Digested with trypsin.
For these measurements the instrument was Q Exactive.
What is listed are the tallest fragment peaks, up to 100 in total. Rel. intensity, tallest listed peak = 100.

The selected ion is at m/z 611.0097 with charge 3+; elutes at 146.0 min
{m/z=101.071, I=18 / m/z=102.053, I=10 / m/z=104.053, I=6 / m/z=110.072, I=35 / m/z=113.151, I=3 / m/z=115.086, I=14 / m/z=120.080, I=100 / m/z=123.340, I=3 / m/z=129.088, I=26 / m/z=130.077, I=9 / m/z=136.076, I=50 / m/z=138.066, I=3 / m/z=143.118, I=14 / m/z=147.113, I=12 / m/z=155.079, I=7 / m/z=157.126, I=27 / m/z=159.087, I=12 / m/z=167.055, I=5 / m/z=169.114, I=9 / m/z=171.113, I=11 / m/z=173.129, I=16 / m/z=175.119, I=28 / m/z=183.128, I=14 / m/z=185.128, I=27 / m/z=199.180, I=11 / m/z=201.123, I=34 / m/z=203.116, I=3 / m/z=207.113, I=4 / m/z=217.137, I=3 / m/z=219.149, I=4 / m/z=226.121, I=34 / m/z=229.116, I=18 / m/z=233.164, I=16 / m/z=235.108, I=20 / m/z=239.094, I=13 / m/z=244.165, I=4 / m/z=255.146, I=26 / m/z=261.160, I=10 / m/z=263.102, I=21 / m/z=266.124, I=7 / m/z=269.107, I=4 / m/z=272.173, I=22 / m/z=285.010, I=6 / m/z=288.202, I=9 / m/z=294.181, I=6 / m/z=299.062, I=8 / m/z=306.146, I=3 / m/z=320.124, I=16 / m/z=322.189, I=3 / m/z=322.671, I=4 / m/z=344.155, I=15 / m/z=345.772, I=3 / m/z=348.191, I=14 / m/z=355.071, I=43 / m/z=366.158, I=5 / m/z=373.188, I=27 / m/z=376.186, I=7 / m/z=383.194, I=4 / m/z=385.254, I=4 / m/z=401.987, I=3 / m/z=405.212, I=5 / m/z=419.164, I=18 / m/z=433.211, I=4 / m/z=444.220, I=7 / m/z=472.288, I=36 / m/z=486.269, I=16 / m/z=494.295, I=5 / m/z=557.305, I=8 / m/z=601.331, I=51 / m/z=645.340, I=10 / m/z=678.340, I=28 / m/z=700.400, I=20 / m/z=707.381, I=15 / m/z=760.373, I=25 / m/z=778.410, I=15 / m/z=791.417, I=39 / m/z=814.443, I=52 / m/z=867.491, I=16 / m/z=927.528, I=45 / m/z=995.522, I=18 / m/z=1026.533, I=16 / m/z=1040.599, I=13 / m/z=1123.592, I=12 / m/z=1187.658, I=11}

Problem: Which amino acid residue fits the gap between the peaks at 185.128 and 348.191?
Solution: The gap amounts to 163.063; the matching residue is tyrosine (Y) at residue mass 163.063.

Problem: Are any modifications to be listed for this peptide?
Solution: No, there is none to report.

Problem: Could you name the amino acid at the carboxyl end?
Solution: It is arginine (R).

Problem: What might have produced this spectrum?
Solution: IAYAPQFILNVESLPR
Confidence in the match: 99%

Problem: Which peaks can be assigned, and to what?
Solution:
  101.071 imm. Q
  120.080 imm. F
  136.076 imm. Y
  175.119 y1+
  185.128 b2+
  255.146 y2-NH3+
  272.173 y2+
  306.146 int(AYA)
  348.191 b3+
  373.188 int(PQF)
  385.254 y3+
  472.288 y4+
  486.269 int(PQFI)
  601.331 y5+
  700.400 y6+
  791.417 b7+
  814.443 y7+
  927.528 y8+
  1040.599 y9+

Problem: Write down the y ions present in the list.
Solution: y1, y2, y3, y4, y5, y6, y7, y8 and y9.